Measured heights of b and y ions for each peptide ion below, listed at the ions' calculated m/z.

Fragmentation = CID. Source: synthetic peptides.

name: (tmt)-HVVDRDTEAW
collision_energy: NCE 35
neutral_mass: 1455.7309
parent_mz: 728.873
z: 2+
x: [276.1343,367.2291,405.1768,418.7506,446.6934,466.2975,476.2641,496.2276,506.2245,526.7880,545.7618,565.3660,591.3093,621.2515,626.8278,680.3929,777.3526,892.3795,951.5209,991.4479,1052.5686,1090.5164,1181.6112,1252.6483]
intensity: [40,290,10,80,20,210,470,30,20,100,20,150,1000,20,560,790,670,90,60,280,20,350,60,50]
ion: ["y2+","b1+","y3+","b5++","y7++","b2+","b6++","y8++","y4+","b7++","y9++","b3+","b8++","y5+","b9++","b4+","y6+","y7+","b6+","y8+","b7+","y9+","b8+","b9+"]

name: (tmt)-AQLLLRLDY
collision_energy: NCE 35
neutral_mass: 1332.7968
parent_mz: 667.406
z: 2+
x: [297.1081,301.2073,429.2659,462.8132,519.3553,542.3500,566.2933,576.8687,655.4340,679.3774,768.5181,792.4614,905.5455,1033.6040]
intensity: [10,30,40,140,70,70,20,1000,100,20,60,40,30,40]
ion: ["y2+","b1+","b2+","b6++","b7++","b3+","y4+","b8++","b4+","y5+","b5+","y6+","y7+","y8+"]

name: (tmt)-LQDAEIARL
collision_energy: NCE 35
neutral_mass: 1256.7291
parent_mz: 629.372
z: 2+
x: [343.2543,359.2401,471.3128,472.3242,563.8245,586.3398,601.3668,657.3769,672.4039,786.4195,787.4308,899.5035,915.4894,970.5406]
intensity: [103,77,77,282,256,1000,77,77,897,461,205,154,154,103]
ion: ["b1+","y3+","b2+","y4+","b8++","b3+","y5+","b4+","y6+","b5+","y7+","b6+","y8+","b7+"]

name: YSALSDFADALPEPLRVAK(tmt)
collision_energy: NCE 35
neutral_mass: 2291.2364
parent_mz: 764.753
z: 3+
x: [251.1026,322.1397,351.7448,376.2757,408.2869,435.2238,447.3128,456.8132,521.3345,522.2559,546.3813,569.8609,626.4030,637.2828,661.9215,702.4824,719.4350,754.9536,784.3512,815.5665,828.4877,855.3883,873.9385,886.0012,912.6192,923.4727,929.5172,958.9913,970.4153,986.0593,1021.5778,1041.4524,1065.0939,1138.7146,1154.5364,1380.6318]
intensity: [10,52,31,124,10,62,31,134,41,41,41,1000,464,82,289,52,309,340,62,31,155,82,41,433,21,31,866,21,62,196,124,82,31,52,186,10]
ion: ["b2+","b3+","y4++","y1+","y5++","b4+","y2+","y6++","y7++","b5+","y3+","y8++","y9++","b6+","y10++","y4+","y11++","y12++","b7+","y5+","y13++","b8+","b16++","y14++","y6+","b17++","y15++","b18++","b9+","y16++","y17++","b10+","y18++","y8+","b11+","b13+"]

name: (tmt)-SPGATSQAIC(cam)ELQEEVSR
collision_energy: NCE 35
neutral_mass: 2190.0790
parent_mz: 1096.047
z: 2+
x: [317.2022,361.2194,414.2550,471.2765,490.2620,542.3136,619.3046,643.3613,730.3933,731.3538,747.3632,825.3936,858.4518,860.4472,889.4229,929.4890,937.9493,989.4898,1042.5730,1149.5205,1202.6036,1262.6045,1331.6462,1333.6416,1444.7303,1461.7002,1548.7323,1572.7889,1649.7799,1701.8315,1720.8170,1777.8385,1830.8741,1874.8912,1929.9425]
intensity: [160,80,30,100,200,210,190,180,210,50,240,10,340,540,20,590,620,230,600,1000,130,570,300,570,280,210,410,120,250,150,70,80,100,920,40]
ion: ["b1+","y3+","b2+","b3+","y4+","b4+","y5+","b5+","b6+","y12++","y6+","y14++","b7+","y7+","y16++","b8+","y17++","y8+","b9+","y9+","b10+","y10+","b11+","y11+","b12+","y12+","y13+","b13+","y14+","b14+","y15+","y16+","b15+","y17+","b16+"]

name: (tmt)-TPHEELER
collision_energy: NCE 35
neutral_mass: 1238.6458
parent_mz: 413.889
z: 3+
x: [175.1190,283.1684,304.1616,331.2179,338.1690,347.6897,406.6985,417.2456,428.2707,455.2249,468.7531,533.2744,546.2882,565.3296,675.3308,694.3721,812.3897]
intensity: [210,1000,100,210,40,750,50,30,80,80,110,190,540,260,750,10,20]
ion: ["y1+","b3++","y2+","b1+","y5++","b4++","y6++","y3+","b2+","y7++","b6++","b7++","y4+","b3+","y5+","b4+","y6+"]

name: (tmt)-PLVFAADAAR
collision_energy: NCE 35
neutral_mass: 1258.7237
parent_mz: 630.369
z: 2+
x: [246.1561,317.1932,327.2230,361.1850,410.7192,432.2201,440.3070,467.2613,503.2572,539.3754,574.2944,686.4438,721.3628,757.4810,820.4312,828.5181,933.5153,943.5450,1014.5822,1085.6193]
intensity: [21,670,21,10,31,31,309,31,62,546,217,217,351,196,258,155,124,1000,113,134]
ion: ["y2+","y3+","b1+","y7++","y8++","y4+","b2+","y9++","y5+","b3+","y6+","b4+","y7+","b5+","y8+","b6+","y9+","b7+","b8+","b9+"]

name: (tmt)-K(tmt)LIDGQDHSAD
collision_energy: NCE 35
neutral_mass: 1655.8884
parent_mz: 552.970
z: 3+
x: [292.1139,294.2177,336.6328,350.7597,407.3018,422.6570,429.1729,464.8152,479.1991,493.3260,535.7411,557.3552,614.8687,683.3982,700.5121,726.9142,729.2798,762.4327,844.3068]
intensity: [22,22,22,44,66,33,55,341,1000,110,66,55,846,352,11,22,77,11,11]
ion: ["y3+","b1++","y6++","b2++","b3++","y8++","y4+","b4++","y9++","b5++","y10++","b6++","b7++","b8++","b2+","b9++","y7+","b10++","y8+"]

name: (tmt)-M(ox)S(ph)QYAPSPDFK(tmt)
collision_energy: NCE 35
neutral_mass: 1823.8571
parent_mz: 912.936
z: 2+
x: [376.2757,377.2056,460.2580,523.3442,544.2040,638.3711,672.2626,724.8367,735.4238,822.4559,835.3259,919.5087,990.5458,1003.4158,1090.4478,1153.6091,1187.5005,1281.6677,1302.5275,1448.6660,1449.5959]
intensity: [230,60,10,1000,50,20,30,70,490,200,380,860,420,10,40,160,20,160,310,30,80]
ion: ["y1+","b1+","y6++","y2+","b2+","y3+","b3+","y10++","y4+","y5+","b4+","y6+","y7+","b6+","b7+","y8+","b8+","y9+","b9+","y10+","b10+"]